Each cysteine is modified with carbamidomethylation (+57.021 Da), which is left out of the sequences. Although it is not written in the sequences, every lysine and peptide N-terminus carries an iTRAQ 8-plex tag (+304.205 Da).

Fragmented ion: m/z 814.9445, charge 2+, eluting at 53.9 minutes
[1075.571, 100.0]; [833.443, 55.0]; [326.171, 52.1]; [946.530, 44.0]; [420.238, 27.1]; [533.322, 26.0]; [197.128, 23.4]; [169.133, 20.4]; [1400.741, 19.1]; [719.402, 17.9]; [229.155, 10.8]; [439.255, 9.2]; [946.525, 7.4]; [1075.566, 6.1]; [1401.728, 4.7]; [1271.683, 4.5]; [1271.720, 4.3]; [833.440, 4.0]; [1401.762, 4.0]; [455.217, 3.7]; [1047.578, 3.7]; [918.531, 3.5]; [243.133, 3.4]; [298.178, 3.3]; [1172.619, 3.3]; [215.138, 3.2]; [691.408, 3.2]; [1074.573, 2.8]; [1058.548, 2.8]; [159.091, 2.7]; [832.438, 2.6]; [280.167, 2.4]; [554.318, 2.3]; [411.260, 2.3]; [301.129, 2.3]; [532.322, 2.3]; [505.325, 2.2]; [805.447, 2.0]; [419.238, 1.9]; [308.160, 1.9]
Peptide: DIWNIEPVELP
Probability: 0.99
Lower-ranked matches: none
Chemical formula: C69[13C]7H117N16[15N]O22
Theoretical neutral mass: 1627.8764 Da
Precursor mass error: -1.2 ppm
Matched intensity: 90%
Bonds covered: 9 of 10
Identified fragments: immonium W (159.091) | int PV-CO (169.133) | int PV (197.128) | int IE-CO (215.138) | y(2) (229.155) | int IE (243.133) | int WN (301.129) | int EPV-H2O (308.160) | int EPV (326.171) | b(1) (420.238) | y(4)-H2O (439.255) | a(2) (505.325) | b(2) (533.322) | y(5) (554.318) | a(3) (691.408) | b(3) (719.402) | a(4) (805.447) | b(4) (833.443) | a(5) (918.531) | b(5) (946.530) | a(6) (1047.578) | b(6)-NH3 (1058.548) | b(6) (1075.571) | b(7) (1172.619) | b(8) (1271.683) | b(9) (1400.741)

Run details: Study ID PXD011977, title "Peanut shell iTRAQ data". Taxonomy: Arachis hypogaea. Sample conditions: run type: fraction series; material: shell; extract: high-pH reversed-phase peptide fraction; itraq channels: mixed treatment conditions. Digestion enzyme: trypsin. These spectra were measured on TripleTOF 5600.